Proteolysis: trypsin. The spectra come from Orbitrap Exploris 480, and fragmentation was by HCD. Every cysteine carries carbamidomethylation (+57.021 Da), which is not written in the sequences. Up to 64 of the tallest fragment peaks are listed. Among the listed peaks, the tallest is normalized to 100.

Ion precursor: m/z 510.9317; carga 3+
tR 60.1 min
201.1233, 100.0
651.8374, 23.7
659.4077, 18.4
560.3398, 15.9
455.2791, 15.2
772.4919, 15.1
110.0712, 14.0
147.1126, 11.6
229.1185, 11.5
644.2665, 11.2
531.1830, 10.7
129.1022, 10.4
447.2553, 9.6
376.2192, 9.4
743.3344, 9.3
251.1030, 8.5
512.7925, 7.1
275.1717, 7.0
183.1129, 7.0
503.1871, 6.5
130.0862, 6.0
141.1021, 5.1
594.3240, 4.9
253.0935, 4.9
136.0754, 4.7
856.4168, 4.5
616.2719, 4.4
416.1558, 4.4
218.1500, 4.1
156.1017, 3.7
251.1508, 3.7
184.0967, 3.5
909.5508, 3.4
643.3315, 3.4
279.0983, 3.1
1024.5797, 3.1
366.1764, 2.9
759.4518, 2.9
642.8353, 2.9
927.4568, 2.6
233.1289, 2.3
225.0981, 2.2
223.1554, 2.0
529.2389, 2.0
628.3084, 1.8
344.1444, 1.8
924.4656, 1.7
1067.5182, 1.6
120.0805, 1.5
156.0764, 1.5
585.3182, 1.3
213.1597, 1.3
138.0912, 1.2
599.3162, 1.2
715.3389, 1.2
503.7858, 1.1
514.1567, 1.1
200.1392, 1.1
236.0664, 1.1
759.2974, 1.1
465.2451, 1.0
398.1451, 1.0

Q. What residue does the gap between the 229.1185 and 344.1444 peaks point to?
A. gap=115.0259; residue=aspartate (D); residue mass=115.0269

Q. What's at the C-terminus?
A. Residue: lysine (K).

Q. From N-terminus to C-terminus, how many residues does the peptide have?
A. It contains 14 residues.

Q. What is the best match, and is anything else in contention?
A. DLDYDHLVLATGAK (confidence 0.99)

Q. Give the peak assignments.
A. 110.0712 is Imm-H; 129.1022 is y(1)-H2O; 130.0862 is y(1)-NH3; 136.0754 is Imm-Y; 138.0912 is y(3)(2+); 147.1126 is y(1); 200.1392 is y(2)-H2O; 201.1233 is a(2); 213.1597 is int LV; 218.1500 is y(2); 223.1554 is int HL-CO; 225.0981 is int DH-CO; 229.1185 is b(2); 251.1030 is int DY-CO; 251.1508 is int HL; 253.0935 is int DH; 275.1717 is y(3); 279.0983 is int DY; 344.1444 is b(3); 366.1764 is int DHL; 376.2192 is y(4); 416.1558 is int YDH; 447.2553 is y(5); 455.2791 is y(9)(2+); 465.2451 is int DHLV; 503.7858 is y(10)-H2O(2+); 512.7925 is y(10)(2+); 529.2389 is int YDHL; 531.1830 is int DYDH; 560.3398 is y(6); 585.3182 is y(11)-H2O(2+); 594.3240 is y(11)(2+); 642.8353 is y(12)-H2O(2+); 643.3315 is y(12)-H2O(2+) iso1; 651.8374 is y(12)(2+); 659.4077 is y(7); 759.2974 is b(6); 772.4919 is y(8); 909.5508 is y(9); 1024.5797 is y(10)

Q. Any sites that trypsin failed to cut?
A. No site was missed.